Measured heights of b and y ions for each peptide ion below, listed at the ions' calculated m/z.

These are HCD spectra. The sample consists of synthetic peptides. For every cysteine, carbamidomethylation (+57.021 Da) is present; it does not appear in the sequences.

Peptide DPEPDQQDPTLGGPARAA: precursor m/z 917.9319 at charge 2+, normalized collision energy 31
213.087 24 b2
317.193 6 y3
342.130 20 b3
485.283 8 y5
542.305 14 y6
554.209 4 b5
599.326 39 y7
641.331 2 y13++
682.268 4 b6
698.844 2 y14++
712.410 9 y8
747.371 65 y15++
810.326 7 b7
811.892 2 y16++
813.458 5 y9
860.418 5 y17++
910.510 100 y10
925.353 9 b8
1025.537 29 y11
1153.596 17 y12
1236.538 2 b11
1281.655 11 y13
1396.682 6 y14
1493.734 29 y15
1622.777 3 y16

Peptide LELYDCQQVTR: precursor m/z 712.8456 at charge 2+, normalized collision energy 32
175.119 9 y1
243.134 100 b2
276.167 16 y2
356.218 16 b3
375.235 11 y3
396.195 2 y6++
503.294 11 y4
535.240 4 y8++
591.782 2 y9++
631.352 12 y5
791.383 38 y6
906.410 71 y7
1069.473 58 y8
1182.557 36 y9
1311.600 5 y10

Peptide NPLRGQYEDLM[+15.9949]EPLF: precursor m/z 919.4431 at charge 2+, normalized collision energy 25
166.086 1 y1
212.103 1 b2
279.170 15 y2
325.187 4 b3
376.223 100 y3
481.288 10 b4
505.266 14 y4
537.254 4 b9++
538.310 1 b5
593.796 8 b10++
652.301 6 y5
666.368 11 b6
667.314 18 b11++
731.835 34 b12++
765.385 3 y6
780.362 28 b13++
813.895 3 y13++
829.432 10 b7
836.904 16 b14++
862.422 5 y14++
880.412 1 y7
958.474 14 b8
1009.455 1 y8
1073.501 16 b9
1186.585 19 b10
1333.620 24 b11
1462.663 62 b12

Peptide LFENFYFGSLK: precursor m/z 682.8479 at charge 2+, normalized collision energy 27
147.113 8 y1
260.197 6 y2
261.160 66 b2
347.229 5 y3
390.202 12 b3
404.250 24 y4
431.229 2 y7++
504.245 7 b4
551.319 33 y5
552.772 2 y9++
626.306 10 y10++
651.314 7 b5
714.382 50 y6
814.377 1 b6
861.451 36 y7
975.493 61 y8
1104.536 100 y9
1251.604 19 y10

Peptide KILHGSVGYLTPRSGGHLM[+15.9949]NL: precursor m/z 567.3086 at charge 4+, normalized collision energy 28
132.102 21 y1
246.145 29 y2
246.668 21 b4++
275.179 14 b5++
318.695 43 b6++
368.229 43 b7++
393.180 29 y3
396.740 14 b8++
478.272 21 b9++
492.329 14 b4
506.264 43 y4
549.280 29 y10++
587.657 29 b17+++
599.803 43 y11++
625.351 14 b18+++
636.383 21 b6
637.988 14 y18+++
656.346 50 y12++
674.363 29 b19+++
675.683 14 y19+++
712.377 14 b20+++
713.377 43 y20+++
737.877 21 y13++
766.388 100 y14++
792.473 7 b8
812.452 14 b16++
815.922 14 y15++
859.438 7 y16++
880.981 14 b17++
887.949 14 y17++